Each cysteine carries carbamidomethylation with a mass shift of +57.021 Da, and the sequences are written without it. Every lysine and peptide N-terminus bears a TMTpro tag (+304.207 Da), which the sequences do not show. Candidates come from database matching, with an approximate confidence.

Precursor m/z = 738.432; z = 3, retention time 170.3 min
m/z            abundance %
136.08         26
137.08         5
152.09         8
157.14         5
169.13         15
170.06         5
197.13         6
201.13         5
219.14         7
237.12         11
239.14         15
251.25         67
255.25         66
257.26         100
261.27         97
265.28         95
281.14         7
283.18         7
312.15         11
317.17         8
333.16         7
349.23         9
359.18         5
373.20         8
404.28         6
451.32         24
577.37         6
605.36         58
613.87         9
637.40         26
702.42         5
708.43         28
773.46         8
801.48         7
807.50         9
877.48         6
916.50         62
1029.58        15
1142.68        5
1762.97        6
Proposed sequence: VSNPVDILTYVAWK
Reliability: 99%
Mods: only the fixed ones
Chemical formula: C92[13C]14H167N19[15N]4O27
Theoretical neutral mass: 2212.2753 Da
Matched intensity: 33%
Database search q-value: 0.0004
Cleavage: one end was not made by the enzyme
Peak labels: 136.08 -> immonium Y, 312.15 -> int(PVD), 404.28 -> b1, 451.32 -> y1, 605.36 -> b3, 637.40 -> y2, 702.42 -> b4, 708.43 -> y3, 801.48 -> b5, 807.50 -> y4, 916.50 -> b6, 1029.58 -> b7, 1142.68 -> b8, 1762.97 -> b13

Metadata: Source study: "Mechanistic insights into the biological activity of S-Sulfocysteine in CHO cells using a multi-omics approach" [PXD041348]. Organism: Cricetulus griseus. Sample conditions: run type: fraction series; strain: CHO-K1 GS; material: cells; extract: tryptic peptides, high pH reversed-phase fraction; fraction: fraction 4. Peptides were produced with trypsin as the protease. The instrument used was timsTOF Pro.